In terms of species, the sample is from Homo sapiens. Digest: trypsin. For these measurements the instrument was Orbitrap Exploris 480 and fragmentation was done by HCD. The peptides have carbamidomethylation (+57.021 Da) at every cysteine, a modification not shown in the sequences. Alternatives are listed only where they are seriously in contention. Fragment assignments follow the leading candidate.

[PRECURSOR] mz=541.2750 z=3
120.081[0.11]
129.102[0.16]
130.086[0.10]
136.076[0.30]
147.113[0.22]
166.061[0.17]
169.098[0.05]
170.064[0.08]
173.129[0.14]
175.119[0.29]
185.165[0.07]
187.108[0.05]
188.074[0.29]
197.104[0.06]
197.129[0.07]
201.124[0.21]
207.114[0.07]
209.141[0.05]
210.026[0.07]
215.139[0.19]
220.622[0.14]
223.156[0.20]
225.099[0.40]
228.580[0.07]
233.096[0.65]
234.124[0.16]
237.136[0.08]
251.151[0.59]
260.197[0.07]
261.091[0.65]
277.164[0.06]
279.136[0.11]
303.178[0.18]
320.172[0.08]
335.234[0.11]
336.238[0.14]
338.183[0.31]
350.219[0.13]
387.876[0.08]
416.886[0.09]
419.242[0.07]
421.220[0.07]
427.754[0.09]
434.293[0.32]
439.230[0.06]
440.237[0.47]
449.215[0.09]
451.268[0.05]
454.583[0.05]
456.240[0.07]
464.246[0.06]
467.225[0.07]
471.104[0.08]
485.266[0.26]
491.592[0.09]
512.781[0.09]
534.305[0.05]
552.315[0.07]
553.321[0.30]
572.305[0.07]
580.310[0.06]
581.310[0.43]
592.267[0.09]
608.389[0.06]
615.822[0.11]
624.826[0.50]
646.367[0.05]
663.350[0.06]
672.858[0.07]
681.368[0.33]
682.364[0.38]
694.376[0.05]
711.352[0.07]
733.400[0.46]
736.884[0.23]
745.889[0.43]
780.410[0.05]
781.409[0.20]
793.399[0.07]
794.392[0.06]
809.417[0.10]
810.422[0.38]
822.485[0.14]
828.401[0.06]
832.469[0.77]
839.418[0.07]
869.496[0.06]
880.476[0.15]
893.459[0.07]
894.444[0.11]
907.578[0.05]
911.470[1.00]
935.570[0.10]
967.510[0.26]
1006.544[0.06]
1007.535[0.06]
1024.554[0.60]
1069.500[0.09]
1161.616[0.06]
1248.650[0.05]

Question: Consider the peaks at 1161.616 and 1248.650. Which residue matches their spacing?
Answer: Gap of 87.034 observed, consistent with residue mass 87.032 for serine (S).

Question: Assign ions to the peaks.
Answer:
ion	m/z
y1	175.119
y2	303.178
y3	440.237
y3 2+	220.622
y4	553.321
y4 2+	277.164
y5	682.364
y6	810.422
y7	911.470
y7 2+	456.240
y8	1024.554
y8 2+	512.781
y9	1161.616
y9 2+	581.310
y10	1248.650
y10 2+	624.826
y10 3+	416.886
y11 2+	681.368
y11 3+	454.583
y12 2+	745.889
b2	261.091
b6	711.352
b9	1069.500
y6-NH3	793.399
y7-H2O	893.459
y7-NH3	894.444
y8-H2O	1006.544
y8-NH3	1007.535
y9-H2O 2+	572.305
y10-H2O 2+	615.822
y11-NH3 2+	672.858
y12-H2O 2+	736.884
b7-H2O	794.392
a2	233.096
int IS-CO	173.129
int SH-CO	197.104
int LT-H2O	197.129
int IS	201.124
int LT	215.139
int HL-CO	223.156
int SH	225.099
int HL	251.151
int ISH-H2O	320.172
int ISH	338.183
int SHLT	439.230
int ISHL	451.268
int EISH	467.225

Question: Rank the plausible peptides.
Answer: MEISHLTQELHQR, high, 99%